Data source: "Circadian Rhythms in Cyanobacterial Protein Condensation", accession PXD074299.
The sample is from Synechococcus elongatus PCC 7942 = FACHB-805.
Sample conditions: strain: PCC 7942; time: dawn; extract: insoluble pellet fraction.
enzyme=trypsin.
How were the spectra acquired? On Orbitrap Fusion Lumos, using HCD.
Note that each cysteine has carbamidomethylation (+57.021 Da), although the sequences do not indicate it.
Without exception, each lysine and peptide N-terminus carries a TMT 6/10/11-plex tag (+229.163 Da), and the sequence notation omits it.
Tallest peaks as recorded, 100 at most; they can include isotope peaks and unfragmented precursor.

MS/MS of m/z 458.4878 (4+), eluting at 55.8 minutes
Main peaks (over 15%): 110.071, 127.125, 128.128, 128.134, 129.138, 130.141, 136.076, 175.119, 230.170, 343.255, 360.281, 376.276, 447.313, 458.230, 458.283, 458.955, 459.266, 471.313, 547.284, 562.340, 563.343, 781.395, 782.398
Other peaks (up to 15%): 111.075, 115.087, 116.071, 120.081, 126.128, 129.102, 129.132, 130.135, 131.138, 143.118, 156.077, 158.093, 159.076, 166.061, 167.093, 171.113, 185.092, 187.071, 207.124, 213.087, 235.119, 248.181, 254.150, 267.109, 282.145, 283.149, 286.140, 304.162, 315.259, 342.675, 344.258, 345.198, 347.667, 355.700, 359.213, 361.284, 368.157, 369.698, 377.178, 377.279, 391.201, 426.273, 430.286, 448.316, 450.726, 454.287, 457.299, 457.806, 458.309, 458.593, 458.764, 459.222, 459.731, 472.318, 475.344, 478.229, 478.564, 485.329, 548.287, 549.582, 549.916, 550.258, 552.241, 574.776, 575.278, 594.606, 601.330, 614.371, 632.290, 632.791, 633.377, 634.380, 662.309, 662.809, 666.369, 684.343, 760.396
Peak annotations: 175.119: y1 +R | 377.178: y3 +SD | 547.284: y5 +GL | 684.343: y6 +H | 342.675: y6²⁺ | 781.395: y7 +P | 391.201: y7²⁺ | 574.776: y10²⁺ +TEH | 632.290: y11²⁺ +D | 343.255: b1 +L | 471.313: b2 +Q | 158.093: y1-NH3 | 450.726: y8-H2O²⁺ | 454.287: b2-NH3 | 666.369: b4-NH3 | 315.259: a1 | 368.157: int. TEH | 110.071: immonium H | 230.170: whole tag | 126.128: reporter | 127.125: reporter | 128.128: reporter | 128.134: reporter | 129.132: reporter | 129.138: reporter | 130.135: reporter | 130.141: reporter | 131.138: reporter | 111.075: immonium H+i | 344.258: b1+i | 472.318: b2+i | 548.287: y5+i | 575.278: y10²⁺+i | 632.791: y11²⁺+i | 782.398: y7+i
Rank 1: LQPDTEHPHGLSDR, 99%
Elemental formula: C75[13C]4H124N23[15N]O26 | Monoisotopic mass: 1829.9223 Da | Precursor mass error: -0.1 ppm | Cleavages seen: 9 of 13 | Source protein: Probable phosphoketolase (Synpcc7942_2080, Q31LF9) | Position in protein: 669-682 | Organism: Synechococcus elongatus